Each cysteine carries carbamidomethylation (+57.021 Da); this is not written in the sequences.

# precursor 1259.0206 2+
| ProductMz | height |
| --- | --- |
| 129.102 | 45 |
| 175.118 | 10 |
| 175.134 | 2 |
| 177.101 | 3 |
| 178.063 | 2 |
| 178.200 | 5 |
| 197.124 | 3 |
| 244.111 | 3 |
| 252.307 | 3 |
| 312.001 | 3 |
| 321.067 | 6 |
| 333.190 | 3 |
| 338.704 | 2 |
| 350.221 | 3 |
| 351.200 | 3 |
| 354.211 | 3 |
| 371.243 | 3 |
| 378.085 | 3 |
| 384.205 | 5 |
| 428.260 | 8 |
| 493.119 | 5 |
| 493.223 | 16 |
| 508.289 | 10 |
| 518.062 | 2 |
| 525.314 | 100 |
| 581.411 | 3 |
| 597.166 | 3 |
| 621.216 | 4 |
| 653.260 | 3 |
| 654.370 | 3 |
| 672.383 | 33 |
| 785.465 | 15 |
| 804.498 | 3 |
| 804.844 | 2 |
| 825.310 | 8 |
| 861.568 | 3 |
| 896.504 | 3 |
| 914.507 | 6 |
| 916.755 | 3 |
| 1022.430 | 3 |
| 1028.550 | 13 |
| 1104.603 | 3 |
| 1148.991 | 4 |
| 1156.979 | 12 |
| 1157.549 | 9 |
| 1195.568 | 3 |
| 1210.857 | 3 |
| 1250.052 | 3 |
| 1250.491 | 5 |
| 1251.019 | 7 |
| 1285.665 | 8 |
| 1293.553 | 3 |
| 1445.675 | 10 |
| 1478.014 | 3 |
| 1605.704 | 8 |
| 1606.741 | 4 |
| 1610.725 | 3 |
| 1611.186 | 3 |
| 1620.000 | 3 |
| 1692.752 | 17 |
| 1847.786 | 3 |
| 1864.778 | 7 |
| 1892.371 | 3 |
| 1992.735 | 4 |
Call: GFKCCGDSCCQENELFPGPVR
Assignment confidence: 0.99
Modifications: only the fixed ones | Chemical formula: C103H157N31O35S4 | Calculated mass: 2516.0341 Da | Error: -3.0 ppm | Bonds covered: 16 of 20 | Precursor neutral mass: 2516.027 Da | Residues the ladder does not order: G1-F2, G6-D7, Q11-E12, P19-V20
Fragment assignments:
y1: 175.118
y3: 371.243
y4: 428.260
y5: 525.314
y6: 672.383
y7: 785.465
y8: 914.507
y9: 1028.550
y11: 1285.665
y12: 1445.675
y13: 1605.704
y14: 1692.752
y16: 1864.778
y19^2+: 1156.979
b3: 333.190
b4: 493.223
b5: 653.260
b7: 825.310
b16: 1992.735
y3-17: 354.211
y5-17: 508.289
y8-18: 896.504
y16-17: 1847.786
a2: 177.101
parent-17^2+: 1250.491
CC internal: 321.067
PGPV internal: 351.200
CCGD internal: 493.119

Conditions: The sample: run type: standard. Fragmented by HCD. Source: synthetic peptides.